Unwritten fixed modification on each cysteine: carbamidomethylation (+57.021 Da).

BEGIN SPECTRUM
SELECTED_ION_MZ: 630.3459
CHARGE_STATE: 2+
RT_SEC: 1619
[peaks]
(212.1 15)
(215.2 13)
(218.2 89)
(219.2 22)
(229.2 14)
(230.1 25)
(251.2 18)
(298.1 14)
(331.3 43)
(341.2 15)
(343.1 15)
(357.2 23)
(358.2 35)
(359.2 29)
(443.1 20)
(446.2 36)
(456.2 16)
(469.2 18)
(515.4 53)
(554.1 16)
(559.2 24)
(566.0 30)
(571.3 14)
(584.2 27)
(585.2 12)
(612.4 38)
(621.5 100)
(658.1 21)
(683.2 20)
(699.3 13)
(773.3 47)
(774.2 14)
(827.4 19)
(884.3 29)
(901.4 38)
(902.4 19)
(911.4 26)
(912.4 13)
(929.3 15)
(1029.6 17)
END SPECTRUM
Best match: ETKQDVIDIAK (99%)
Mods: none | Chemical formula: C54H94N14O20 | Precursor mass error: +0.3 ppm | Matched intensity: 65% | From protein: Biotin synthase (bioB, P53557) | Location: 210-220 | Protein's organism: Bacillus subtilis | Observed mass: 1258.677 Da
Peak identities: 218.2 y2, 331.3 y3, 341.2 b3-H2O, 446.2 y4, 469.2 b4-H2O, 515.4 y9²⁺, 559.2 y5, 566.0 y10²⁺, 584.2 b5-H2O, 621.5 parent-H2O²⁺, 658.1 y6, 683.2 b6-H2O, 773.3 y7, 774.2 y7 isotope, 884.3 y8-NH3, 901.4 y8, 902.4 y8 isotope, 911.4 b8-H2O, 912.4 b8-H2O isotope, 929.3 b8, 1029.6 y9

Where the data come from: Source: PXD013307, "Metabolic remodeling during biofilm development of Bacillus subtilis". The sample derives from Bacillus subtilis subsp. subtilis NCIB 3610 = ATCC 6051 = DSM 10. Conditions of this sample: strain: NCIB 3610; material: pellicle biofilm cells; time: 28 h. The protease here was trypsin. Ion dissociation was performed by HCD. Fragment masses are of low resolution, good to about 0.5 m/z.